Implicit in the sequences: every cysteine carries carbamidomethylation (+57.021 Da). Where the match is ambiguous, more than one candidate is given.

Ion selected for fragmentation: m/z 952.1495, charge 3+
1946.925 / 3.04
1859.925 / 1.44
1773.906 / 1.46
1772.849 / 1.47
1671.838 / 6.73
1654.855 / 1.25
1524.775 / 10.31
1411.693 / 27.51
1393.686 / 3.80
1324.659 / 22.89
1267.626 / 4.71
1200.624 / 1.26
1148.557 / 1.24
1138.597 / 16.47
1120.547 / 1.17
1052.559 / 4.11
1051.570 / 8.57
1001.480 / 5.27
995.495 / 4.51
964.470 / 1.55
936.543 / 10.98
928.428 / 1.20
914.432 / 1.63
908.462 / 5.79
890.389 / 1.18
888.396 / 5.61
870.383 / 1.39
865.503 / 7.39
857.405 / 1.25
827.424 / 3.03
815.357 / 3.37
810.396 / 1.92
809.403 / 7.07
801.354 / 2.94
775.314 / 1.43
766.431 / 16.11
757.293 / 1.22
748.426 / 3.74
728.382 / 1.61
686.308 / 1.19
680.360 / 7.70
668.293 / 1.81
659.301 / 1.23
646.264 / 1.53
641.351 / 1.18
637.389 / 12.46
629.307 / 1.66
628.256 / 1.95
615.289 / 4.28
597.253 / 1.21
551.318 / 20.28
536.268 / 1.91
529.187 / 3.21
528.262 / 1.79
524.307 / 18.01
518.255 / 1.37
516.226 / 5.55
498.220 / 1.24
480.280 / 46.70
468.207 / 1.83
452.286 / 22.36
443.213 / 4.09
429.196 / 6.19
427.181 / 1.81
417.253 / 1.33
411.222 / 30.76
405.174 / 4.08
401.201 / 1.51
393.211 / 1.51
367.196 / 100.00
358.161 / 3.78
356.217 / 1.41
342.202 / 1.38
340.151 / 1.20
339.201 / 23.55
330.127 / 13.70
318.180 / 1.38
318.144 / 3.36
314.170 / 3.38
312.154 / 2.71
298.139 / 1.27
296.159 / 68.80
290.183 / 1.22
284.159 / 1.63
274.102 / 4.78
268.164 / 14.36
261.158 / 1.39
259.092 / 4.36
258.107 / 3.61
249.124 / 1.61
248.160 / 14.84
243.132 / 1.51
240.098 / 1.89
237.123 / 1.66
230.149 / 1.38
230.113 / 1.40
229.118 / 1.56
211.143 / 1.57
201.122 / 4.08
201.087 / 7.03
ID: (pyro)-QALAIAEEVSSTFLSGESDAVELLYTK (prob. 0.99)
PTMs: cyclisation to pyroglutamate on the N-terminus | Molecular formula: C127H200N28O46 | Precursor error: +3.3 ppm | Share of listed intensity explained: 85% | Bond coverage: 22 of 26 | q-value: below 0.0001 | Protein match: ATP synthase gamma chain, chloroplastic (ATPC, Q41075) | Position in protein: 204-230 | Organism: Phaeodactylum tricornutum | Precursor neutral mass: 2853.427 Da | Residues whose order the peaks leave open: Q1-L3, S11-T12, T26-K27
Labelled peaks:
y2	248.160
y3	411.222
y4	524.307
y5	637.389
y6	766.431
y7	865.503
y8	936.543
y9	1051.570
y10	1138.597
y11	1267.626
y12	1324.659
y13	1411.693
y14	1524.775
y15	1671.838
y17	1859.925
b3	296.159
b4	367.196
b5	480.280
b6	551.318
b7	680.360
b8	809.403
b9	908.462
b10	995.495
y2-H2O	230.149
y3-H2O	393.211
y6-H2O	748.426
y13-H2O	1393.686
y15-H2O++	827.424
a3	268.164
a4	339.201
a5	452.286
AE internal	201.087
LS internal	201.122
EV internal	229.118
EL internal	243.132
TF internal	249.124
EE internal	259.092
FL internal	261.158
SGE internal	274.102
IAE internal	314.170
AEE internal	330.127
EEV-H2O internal	340.151
VEL internal	342.202
ELL internal	356.217
EEV internal	358.161
AEEV internal	429.196
IAEE internal	443.213

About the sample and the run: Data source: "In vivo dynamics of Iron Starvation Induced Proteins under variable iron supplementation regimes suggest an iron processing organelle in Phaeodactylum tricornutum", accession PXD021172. The sample was prepared from Phaeodactylum tricornutum. Digestion enzyme: trypsin. Acquisition was done on Q Exactive Plus.